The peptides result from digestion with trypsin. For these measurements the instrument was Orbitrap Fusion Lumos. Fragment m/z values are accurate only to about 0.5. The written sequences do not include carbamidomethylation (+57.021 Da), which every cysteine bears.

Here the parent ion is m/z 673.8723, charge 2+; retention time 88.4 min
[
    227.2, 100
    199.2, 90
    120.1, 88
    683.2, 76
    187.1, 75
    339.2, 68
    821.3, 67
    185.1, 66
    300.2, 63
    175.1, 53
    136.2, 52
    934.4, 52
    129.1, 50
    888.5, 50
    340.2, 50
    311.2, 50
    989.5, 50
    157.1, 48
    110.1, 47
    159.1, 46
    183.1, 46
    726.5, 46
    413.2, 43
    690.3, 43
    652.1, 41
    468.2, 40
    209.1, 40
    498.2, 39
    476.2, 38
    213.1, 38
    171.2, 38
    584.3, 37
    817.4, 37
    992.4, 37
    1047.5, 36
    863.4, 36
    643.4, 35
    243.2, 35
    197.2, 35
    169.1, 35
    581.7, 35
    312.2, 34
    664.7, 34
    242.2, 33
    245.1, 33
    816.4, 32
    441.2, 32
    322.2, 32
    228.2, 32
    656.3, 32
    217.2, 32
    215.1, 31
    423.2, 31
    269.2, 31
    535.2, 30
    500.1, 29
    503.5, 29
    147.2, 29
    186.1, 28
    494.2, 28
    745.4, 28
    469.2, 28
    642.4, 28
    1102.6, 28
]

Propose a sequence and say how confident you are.
SVILLMTIGEDR [99%]

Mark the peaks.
[(187.1, "b(2)"), (821.3, "y(7)"), (300.2, "b(3)"), (175.1, "y(1)"), (934.4, "y(8)"), (157.1, "y(1)-H2O"), (159.1, "a(2)"), (413.2, "b(4)"), (690.3, "y(6)"), (476.2, "y(4)"), (1047.5, "y(9)"), (664.7, "precursor-H2O^2+")]

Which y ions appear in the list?
y1, y4, y6, y7, y8 and y9.

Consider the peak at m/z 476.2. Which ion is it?
That peak, m/z 476.2, is y(4): the last 4 residues (GEDR), charge 1+.

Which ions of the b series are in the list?
b2, b3 and b4.

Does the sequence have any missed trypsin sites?
No site was missed.